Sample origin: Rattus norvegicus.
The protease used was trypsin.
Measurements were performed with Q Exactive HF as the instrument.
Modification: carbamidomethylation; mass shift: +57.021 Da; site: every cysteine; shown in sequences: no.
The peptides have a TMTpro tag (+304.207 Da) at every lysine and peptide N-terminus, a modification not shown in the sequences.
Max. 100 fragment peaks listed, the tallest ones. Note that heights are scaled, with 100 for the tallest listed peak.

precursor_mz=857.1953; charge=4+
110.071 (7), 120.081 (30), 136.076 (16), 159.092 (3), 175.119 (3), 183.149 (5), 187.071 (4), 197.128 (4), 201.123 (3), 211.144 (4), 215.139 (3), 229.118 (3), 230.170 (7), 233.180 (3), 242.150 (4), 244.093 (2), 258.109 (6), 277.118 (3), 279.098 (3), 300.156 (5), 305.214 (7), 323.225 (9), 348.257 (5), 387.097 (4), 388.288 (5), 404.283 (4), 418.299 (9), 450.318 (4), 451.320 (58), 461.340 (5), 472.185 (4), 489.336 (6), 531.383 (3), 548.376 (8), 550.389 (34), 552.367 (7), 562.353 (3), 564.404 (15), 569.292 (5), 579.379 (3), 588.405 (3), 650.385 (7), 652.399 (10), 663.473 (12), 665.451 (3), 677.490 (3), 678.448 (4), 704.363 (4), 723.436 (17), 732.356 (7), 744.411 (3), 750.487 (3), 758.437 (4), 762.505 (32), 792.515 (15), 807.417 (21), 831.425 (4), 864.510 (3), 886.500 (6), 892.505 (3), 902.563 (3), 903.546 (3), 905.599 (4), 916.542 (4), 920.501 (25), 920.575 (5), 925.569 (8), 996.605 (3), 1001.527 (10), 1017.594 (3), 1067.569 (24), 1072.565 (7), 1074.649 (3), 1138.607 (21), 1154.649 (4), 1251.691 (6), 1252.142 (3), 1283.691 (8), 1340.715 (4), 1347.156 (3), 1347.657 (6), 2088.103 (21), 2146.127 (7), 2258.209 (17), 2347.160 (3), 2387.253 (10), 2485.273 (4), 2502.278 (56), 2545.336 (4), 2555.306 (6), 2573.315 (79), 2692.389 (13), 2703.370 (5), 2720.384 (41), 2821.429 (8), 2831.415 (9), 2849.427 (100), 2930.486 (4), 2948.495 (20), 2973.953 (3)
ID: ALYAYDAQDTDELSFNANDVIDIIK [fairly confident]
Mods: only the fixed ones
Chemical formula: C141[13C]14H239N31[15N]4O51
Matched intensity: 21%
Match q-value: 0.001
Protein match: Unconventional myosin-Ie (Myo1e, Q63356)
Precursor neutral mass: 3424.752 Da
Interpreted peaks: 120.081 Imm-F; 136.076 Imm-Y; 305.214 intact tag; 348.257 a1; 451.320 y1; 461.340 a2; 489.336 b2; 564.404 y2; 652.399 b3; 677.490 y3; 723.436 b4; 792.515 y4; 886.500 b5; 905.599 y5; 1001.527 b6; 1072.565 b7